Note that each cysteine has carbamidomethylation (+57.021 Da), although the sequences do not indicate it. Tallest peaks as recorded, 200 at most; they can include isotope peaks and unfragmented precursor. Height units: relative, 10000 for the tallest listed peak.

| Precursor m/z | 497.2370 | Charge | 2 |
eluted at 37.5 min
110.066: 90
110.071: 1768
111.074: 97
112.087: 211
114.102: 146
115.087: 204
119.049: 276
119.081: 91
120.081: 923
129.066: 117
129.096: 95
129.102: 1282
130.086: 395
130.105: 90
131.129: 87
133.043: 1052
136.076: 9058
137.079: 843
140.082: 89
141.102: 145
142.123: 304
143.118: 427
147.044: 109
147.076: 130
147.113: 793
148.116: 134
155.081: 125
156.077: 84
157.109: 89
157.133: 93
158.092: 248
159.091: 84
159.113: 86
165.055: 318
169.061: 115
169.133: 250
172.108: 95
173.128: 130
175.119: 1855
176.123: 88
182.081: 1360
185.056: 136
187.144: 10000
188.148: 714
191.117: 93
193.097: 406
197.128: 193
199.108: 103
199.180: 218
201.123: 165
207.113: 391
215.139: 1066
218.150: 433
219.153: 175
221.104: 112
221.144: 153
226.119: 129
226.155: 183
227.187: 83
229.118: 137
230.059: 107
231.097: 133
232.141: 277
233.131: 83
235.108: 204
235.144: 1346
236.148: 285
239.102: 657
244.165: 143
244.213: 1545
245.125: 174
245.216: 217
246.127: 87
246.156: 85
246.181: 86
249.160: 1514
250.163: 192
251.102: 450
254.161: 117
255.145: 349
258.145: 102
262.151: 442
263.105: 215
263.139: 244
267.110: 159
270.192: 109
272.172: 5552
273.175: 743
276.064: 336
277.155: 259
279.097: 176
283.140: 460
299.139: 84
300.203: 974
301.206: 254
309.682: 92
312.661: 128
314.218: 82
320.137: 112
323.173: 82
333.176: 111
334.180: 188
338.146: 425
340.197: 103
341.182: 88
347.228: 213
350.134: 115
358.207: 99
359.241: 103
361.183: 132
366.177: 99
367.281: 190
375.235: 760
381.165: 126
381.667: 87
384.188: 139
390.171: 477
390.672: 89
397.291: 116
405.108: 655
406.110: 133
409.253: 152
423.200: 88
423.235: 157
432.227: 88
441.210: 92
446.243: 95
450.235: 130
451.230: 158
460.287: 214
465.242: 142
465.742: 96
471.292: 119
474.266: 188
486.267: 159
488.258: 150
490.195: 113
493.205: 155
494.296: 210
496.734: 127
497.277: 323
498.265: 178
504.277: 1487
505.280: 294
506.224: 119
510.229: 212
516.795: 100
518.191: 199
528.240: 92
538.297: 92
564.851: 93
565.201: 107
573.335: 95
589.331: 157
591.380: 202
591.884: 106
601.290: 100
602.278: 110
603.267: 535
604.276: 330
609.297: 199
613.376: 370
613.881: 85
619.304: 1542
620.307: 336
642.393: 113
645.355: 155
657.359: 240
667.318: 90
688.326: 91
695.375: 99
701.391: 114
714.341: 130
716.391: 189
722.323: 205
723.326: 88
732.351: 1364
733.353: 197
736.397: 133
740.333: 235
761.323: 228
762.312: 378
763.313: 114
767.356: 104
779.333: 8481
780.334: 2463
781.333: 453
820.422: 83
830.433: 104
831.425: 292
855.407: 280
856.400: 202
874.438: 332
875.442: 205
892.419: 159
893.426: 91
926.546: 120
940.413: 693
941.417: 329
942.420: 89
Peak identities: {"175.12": "y1", "262.15": "y2", "375.24": "y3", "504.28": "y4", "619.30": "y5", "779.33": "y6", "390.17": "y6++", "892.42": "y7", "215.14": "b2", "490.20": "b4", "157.11": "y1-H2O", "158.09": "y1-NH3", "245.13": "y2-NH3", "358.21": "y3-NH3", "486.27": "y4-H2O", "601.29": "y5-H2O", "602.28": "y5-NH3", "761.32": "y6-H2O", "762.31": "y6-NH3", "381.17": "y6-H2O++", "197.13": "b2-H2O", "187.14": "a2", "405.11": "internal CDE", "518.19": "internal ICDE", "112.09": "imm(R-NH3)", "133.04": "imm(C(cam))", "176.12": "y1 isotope", "188.15": "a2 isotope", "381.67": "y6-H2O++ isotope", "390.67": "y6++ isotope", "406.11": "internal CDE isotope", "505.28": "y4 isotope", "620.31": "y5 isotope", "763.31": "y6-NH3 isotope", "780.33": "y6 isotope", "781.33": "y6 2nd isotope", "893.43": "y7 isotope"}
Best hit: TICDEISR (confident)
Monoisotopic mass: 992.4597 Da | Error: -0.2 ppm | Explained intensity: 39% | Bonds covered: 7 of 7 | Protein: Orn/Arg/Lys decarboxylase, putative (EHI_098380, C4LXC0) | Residues: 26-33 | Taxon: Entamoeba histolytica | Measured neutral mass: 992.459 Da

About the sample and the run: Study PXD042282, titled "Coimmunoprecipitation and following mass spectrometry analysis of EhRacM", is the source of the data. Source organism: Entamoeba histolytica HM-1:IMSS. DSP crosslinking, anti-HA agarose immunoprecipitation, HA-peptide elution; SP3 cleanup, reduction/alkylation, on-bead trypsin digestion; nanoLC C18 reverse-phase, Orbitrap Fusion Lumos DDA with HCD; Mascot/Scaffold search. Proteins were cut into peptides with trypsin. The peptides were measured on Orbitrap Fusion Lumos.